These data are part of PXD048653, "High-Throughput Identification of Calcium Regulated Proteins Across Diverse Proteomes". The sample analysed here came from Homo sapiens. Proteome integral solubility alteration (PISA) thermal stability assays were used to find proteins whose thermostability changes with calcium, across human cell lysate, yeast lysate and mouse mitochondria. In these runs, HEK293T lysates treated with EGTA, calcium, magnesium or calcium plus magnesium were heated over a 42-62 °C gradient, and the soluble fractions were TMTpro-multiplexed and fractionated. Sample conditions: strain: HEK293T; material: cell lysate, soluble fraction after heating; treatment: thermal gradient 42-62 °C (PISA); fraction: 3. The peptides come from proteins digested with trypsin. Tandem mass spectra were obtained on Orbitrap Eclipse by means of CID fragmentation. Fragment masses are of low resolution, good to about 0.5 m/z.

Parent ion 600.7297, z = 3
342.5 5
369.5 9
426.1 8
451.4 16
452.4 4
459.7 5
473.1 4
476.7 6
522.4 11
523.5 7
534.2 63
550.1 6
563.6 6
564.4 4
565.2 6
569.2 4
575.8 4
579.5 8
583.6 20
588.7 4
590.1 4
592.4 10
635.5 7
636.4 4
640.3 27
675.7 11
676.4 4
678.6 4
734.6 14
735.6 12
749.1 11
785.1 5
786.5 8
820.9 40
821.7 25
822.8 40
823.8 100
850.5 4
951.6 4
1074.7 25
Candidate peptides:
- (tmtpro)-K(tmtpro)ITDVLAK(tmtpro): fairly high
PTMs: a TMTpro tag on the N-terminus, a TMTpro tag on K1 and a TMTpro tag on K8 | Elemental formula: C64[13C]21H149N13[15N]6O21 | Calculated monoisotopic mass: 1799.1702 Da | Mass error: -1.6 ppm | Intensity explained: 42% | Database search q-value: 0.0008 | Protein: Protein CMSS1 (CMSS1, Q9BQ75) | Location: 77-84 | Species: Homo sapiens | Precursor neutral mass: 1799.167 Da
Fragment ions: b4 2+ 534.2 | a2 822.8 | b6 2+ 640.3 | b5 2+ 583.6 | y1 451.4 | y4 734.6 | y2 522.4 | b7 2+ 675.7 | b1 2+ 369.5 | y3 635.5 | y1 iso1 452.4 | b3 951.6 | b2 850.5